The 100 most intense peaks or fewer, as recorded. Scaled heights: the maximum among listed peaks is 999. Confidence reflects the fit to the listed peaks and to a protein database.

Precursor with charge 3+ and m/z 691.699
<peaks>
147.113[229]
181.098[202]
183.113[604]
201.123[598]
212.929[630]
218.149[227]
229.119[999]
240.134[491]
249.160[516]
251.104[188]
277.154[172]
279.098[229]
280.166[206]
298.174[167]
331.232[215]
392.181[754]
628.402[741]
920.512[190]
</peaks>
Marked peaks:
y1: 147.113
a2: 201.123
y2: 218.149
b2: 229.119
int YL-CO: 249.160
int DY-CO: 251.104
int YL: 277.154
int DY: 279.098
int PTV-H2O: 280.166
int PTV: 298.174
y3: 331.232
b3: 392.181
y6: 628.402
y8: 920.512
Possible peptides:
1. LDYLVEKEYYEPTVLAK - very likely, 90%
Elemental formula: C98H149N19O30
Theoretical neutral mass: 2072.0718 Da
Matched intensity: 74%
Bond coverage: 7 of 16
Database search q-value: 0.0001
Measured neutral mass: 2072.075 Da

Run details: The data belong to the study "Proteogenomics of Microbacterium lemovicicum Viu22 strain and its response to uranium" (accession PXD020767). Taxonomy: Microbacterium sp. LEw-1055. Protease: trypsin. Spectrometer: Q Exactive HF.